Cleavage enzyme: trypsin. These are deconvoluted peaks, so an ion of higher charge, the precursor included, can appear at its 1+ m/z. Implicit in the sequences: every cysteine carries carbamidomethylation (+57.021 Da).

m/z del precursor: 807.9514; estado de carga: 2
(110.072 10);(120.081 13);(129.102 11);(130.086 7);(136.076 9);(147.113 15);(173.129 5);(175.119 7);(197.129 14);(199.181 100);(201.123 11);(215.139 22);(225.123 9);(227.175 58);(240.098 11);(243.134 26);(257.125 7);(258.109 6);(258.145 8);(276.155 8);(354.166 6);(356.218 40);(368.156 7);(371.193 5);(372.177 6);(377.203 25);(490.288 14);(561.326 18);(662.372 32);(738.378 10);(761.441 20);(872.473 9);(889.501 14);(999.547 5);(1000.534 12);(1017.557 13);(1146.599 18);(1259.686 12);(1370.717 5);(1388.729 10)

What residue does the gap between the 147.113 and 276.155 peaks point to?
The spacing comes out at 129.042. That corresponds to glutamate (E), residue mass 129.043.

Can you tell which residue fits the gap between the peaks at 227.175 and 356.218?
Gap of 129.043 observed, consistent with residue mass 129.043 for glutamate (E).

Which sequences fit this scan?
LIELEQQVTALTEK
Estimated confidence: secure
Alternatives: none found

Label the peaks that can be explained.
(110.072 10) [unknown];(120.081 13) [unknown];(129.102 11) [y1-H2O+];(130.086 7) [y1-NH3+];(136.076 9) [unknown];(147.113 15) [y1+];(173.129 5) [VT-CO internal];(175.119 7) [unknown];(197.129 14) [LT-H2O internal];(199.181 100) [a2+];(201.123 11) [VT internal];(215.139 22) [LT internal];(225.123 9) [IE-H2O internal];(227.175 58) [b2+];(240.098 11) [EQ-H2O internal];(243.134 26) [IE internal];(257.125 7) [QQ internal];(258.109 6) [EQ internal];(258.145 8) [y2-H2O+];(276.155 8) [y2+];(354.166 6) [ELE-H2O internal];(356.218 40) [b3+];(368.156 7) [unknown];(371.193 5) [LEQ internal];(372.177 6) [ELE internal];(377.203 25) [y3+];(490.288 14) [y4+];(561.326 18) [y5+];(662.372 32) [y6+];(738.378 10) [unknown];(761.441 20) [y7+];(872.473 9) [y8-NH3+];(889.501 14) [y8+];(999.547 5) [y9-H2O+];(1000.534 12) [y9-NH3+];(1017.557 13) [y9+];(1146.599 18) [y10+];(1259.686 12) [y11+];(1370.717 5) [y12-H2O+];(1388.729 10) [y12+]